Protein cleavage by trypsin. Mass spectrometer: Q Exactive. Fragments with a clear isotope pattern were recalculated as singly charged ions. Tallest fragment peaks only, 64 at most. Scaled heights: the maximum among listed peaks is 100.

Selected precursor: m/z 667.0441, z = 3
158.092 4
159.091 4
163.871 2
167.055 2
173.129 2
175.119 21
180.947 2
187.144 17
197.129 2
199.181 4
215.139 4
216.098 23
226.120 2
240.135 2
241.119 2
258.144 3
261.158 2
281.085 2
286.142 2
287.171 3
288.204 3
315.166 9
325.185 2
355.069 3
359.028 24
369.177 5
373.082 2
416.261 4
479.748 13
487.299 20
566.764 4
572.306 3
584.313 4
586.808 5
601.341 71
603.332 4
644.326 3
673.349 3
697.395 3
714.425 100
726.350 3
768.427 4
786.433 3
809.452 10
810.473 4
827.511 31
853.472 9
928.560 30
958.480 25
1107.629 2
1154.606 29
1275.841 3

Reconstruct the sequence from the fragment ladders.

For the precursor at m/z 667.0441 in charge state 3+, the neutral mass is 1998.110 Da.

y ions in order from the C-terminus, measured from water plus a proton (19.018):
y1 175.119: +156.101 = R
y2 288.204: +113.085 = L/I
y3 416.261: +128.057 = Q
y4 487.299: +71.038 = A
y5 601.341: +114.042 = N
y6 714.425: +113.084 = L/I
y7 827.511: +113.086 = L/I
y8 928.560: +101.049 = T
From the last y ion to the whole peptide (MH+): 1070.56 = a gap, not read here

Series: b; read from: N-terminus; start: a proton (1.007):
b2 216.098: +215.091 = a gap (could be N + T, or Q + S, in either order)
b3 315.166: +99.068 = V
b5 572.306: +257.140 = a gap (could be E + K, or R + T, in either order)
b6 673.349: +101.043 = T
b7 786.433: +113.084 = L/I
b9 958.480: +172.047 = a gap (could be D + G, in either order)

The complement of y 928.560 lies 113.09 from b 958.480: L/I

These steps get as far as [215.091]V[257.140]TL[172.047]LTLLNAQLR, leaving the gaps open. Each L may be isoleucine.

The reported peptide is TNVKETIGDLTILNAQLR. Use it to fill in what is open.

TN weighs 215.091, for the gap of 215.091.
KE weighs 257.138, for the gap of 257.140.
GD weighs 172.048, for the gap of 172.047.
Total: 1998.111 Da calculated, 1998.110 Da from the precursor.

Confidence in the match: confident
Fragment ions:
175.12,y1
288.20,y2
416.26,y3
487.30,y4
601.34,y5
714.43,y6
827.51,y7
928.56,y8
216.10,b2
315.17,b3
572.31,b5
673.35,b6
786.43,b7
958.48,b9
479.75,b9(2+)
586.81,b11(2+)
158.09,y1-NH3
584.31,y5-NH3
697.40,y6-NH3
810.47,y7-NH3
768.43,b7-H2O
1154.61,b11-H2O
287.17,a3
187.14,int(TI-CO)
197.13,int(TI-H2O)
215.14,int(TI)
240.14,int(KE-H2O)
258.14,int(KE)
286.14,int(IGD)